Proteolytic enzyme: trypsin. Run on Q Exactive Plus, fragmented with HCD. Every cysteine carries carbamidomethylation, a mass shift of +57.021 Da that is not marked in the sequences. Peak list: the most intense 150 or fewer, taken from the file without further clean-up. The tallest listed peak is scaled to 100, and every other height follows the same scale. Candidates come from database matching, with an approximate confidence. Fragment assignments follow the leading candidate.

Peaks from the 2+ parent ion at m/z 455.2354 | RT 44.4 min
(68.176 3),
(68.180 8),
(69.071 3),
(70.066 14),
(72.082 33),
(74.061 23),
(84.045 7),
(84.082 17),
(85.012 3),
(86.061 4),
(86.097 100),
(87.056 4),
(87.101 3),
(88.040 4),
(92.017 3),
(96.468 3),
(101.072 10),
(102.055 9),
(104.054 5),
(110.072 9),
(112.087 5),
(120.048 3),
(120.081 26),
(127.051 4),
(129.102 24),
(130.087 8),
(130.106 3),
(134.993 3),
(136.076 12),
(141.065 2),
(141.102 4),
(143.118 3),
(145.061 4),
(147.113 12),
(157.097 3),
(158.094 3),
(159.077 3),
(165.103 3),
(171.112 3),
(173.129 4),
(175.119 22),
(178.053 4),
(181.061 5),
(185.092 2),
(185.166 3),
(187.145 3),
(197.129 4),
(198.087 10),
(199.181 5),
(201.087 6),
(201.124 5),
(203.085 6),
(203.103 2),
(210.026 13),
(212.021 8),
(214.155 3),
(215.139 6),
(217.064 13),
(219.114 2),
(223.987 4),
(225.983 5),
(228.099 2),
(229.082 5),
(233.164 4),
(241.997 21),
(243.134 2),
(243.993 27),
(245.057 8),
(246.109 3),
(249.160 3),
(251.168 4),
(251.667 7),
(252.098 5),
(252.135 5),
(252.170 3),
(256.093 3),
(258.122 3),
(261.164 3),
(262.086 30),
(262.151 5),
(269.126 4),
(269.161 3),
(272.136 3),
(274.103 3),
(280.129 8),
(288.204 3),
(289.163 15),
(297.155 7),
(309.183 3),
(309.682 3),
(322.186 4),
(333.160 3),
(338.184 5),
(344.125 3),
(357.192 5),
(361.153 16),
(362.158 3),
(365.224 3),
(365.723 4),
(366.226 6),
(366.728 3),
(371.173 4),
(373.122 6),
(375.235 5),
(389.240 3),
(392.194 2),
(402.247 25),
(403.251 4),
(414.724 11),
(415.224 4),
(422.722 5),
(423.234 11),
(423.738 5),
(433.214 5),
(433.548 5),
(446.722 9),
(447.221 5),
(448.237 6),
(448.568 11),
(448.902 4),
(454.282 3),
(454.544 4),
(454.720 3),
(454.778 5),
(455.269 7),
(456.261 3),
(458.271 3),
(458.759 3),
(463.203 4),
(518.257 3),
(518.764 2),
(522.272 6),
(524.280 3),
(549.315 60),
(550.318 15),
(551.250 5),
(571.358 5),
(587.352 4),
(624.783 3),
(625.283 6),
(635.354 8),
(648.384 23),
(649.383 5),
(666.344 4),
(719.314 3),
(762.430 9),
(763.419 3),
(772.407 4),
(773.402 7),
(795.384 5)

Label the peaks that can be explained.
86.10 = imm L/I, 549.32 = y4, 72.08 = imm V, 262.09 = b2, 120.08 = imm F, 402.25 = y3, 648.38 = y5, 175.12 = y1, 361.15 = b3, 289.16 = y2, 550.32 = y4 13C, 423.23 = precursor-64^2, 198.09 = b2-64, 446.72 = precursor-17^2, 762.43 = y6, 245.06 = b2-17, 297.16 = b3-64, 104.05 = imm M, 649.38 = y5 13C, 423.74 = precursor-64^2 13C, 112.09 = imm R-17, 447.22 = precursor-17^2 13C, 403.25 = y3 13C, 87.06 = imm N, 120.05 = a1, 333.16 = a3, 272.14 = y2-17, 87.10 = imm L/I 13C, 362.16 = b3 13C, 344.13 = b3-17, 158.09 = y1-17

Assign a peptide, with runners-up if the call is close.
M[Oxidation]NVFINR (high)

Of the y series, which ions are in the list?
y1, y2, y3, y4, y5 and y6.